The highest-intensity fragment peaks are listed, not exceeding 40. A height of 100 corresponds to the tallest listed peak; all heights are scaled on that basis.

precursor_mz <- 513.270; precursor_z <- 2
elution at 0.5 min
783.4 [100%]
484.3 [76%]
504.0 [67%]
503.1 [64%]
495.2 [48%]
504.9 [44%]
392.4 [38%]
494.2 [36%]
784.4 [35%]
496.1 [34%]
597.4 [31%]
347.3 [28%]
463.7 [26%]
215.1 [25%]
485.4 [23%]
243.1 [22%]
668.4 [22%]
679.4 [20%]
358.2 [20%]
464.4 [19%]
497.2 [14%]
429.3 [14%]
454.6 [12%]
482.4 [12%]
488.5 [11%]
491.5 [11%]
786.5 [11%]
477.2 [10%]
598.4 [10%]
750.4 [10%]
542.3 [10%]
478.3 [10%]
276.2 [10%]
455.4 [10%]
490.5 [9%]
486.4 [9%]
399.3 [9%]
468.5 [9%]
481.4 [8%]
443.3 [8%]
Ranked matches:
1) VE[Methyl]DALHATR | 90%
Modified residues: methylation on E2; Chemical formula: C43H72N14O15; Monoisotopic mass: 1024.5302 Da; Intensity explained: 57%; Bond coverage: 6 of 8; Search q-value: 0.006; Residues the ladder does not order: V1-E2, T8-R9
Peak annotations: 276.2 -> y_2 +TR, 347.3 -> y_3 +A, 484.3 -> y_4 +H, 597.4 -> y_5 +L, 668.4 -> y_6 +A, 783.4 -> y_7 +D, 392.4 -> y_7 2+, 243.1 -> b_2 +VE[Methyl], 358.2 -> b_3 +D, 429.3 -> b_4 +A, 542.3 -> b_5 +L, 679.4 -> b_6 +H, 750.4 -> b_7 +A, 215.1 -> a_2, 504.0 -> p-H2O 2+, 485.4 -> y_4 iso1, 598.4 -> y_5 iso1, 784.4 -> y_7 iso1

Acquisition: The protease used was trypsin. Instrument of acquisition: LTQ Orbitrap Velos. Fragment masses are of low resolution, good to about 0.5 m/z.